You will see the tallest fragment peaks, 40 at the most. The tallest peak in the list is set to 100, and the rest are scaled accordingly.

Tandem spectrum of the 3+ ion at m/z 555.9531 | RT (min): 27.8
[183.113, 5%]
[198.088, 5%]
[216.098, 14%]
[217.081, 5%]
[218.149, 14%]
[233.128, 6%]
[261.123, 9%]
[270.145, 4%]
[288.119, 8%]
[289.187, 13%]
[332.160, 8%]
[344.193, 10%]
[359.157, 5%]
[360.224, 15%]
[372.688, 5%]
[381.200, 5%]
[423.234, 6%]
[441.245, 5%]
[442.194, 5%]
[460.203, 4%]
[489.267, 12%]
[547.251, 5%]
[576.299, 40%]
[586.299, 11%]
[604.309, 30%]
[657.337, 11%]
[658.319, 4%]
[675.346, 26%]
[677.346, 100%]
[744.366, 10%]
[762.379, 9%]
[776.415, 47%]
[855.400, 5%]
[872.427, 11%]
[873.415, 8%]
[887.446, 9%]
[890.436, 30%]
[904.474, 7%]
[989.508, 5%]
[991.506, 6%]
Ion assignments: y2+ 218.149; y3+ 289.187; y4+ 360.224; y5+ 489.267; y6+ 576.299; y7+ 677.346; y8+ 776.415; y9+ 904.474; y10+ 991.506; b3+ 344.193; b4+ 441.245; b5+ 604.309; b6+ 675.346; b7+ 762.379; b8+ 890.436; b9+ 989.508; y9-NH3+ 887.446; b4-H2O+ 423.234; b5-H2O+ 586.299; b6-H2O+ 657.337; b6-NH3+ 658.319; b7-H2O+ 744.366; b7-H2O++ 372.688; b8-H2O+ 872.427; b8-NH3+ 873.415; int. NT-H2O 198.088; int. NT 216.098; int. SE 217.081; int. PY-CO 233.128; int. PY 261.123; int. SEA 288.119; int. PYA 332.160; int. SEAA 359.157; int. PYASQ 547.251
Sequence: KNTPYASQVTSEAAAK (confidence 0.99)
Formula: C71H116N20O26
Calculated mass: 1664.8370 Da
Share of listed intensity explained: 95%
Bonds covered: 12 of 15
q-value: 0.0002
Measured neutral mass: 1664.837 Da

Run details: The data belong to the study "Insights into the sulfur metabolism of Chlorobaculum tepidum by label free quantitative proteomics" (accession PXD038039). Sample source (organism): Chlorobaculum tepidum TLS. Sample details: material: extracellular sulfur globules; time: 20 hours post incubation. The digestion used trypsin. Fragmented using HCD.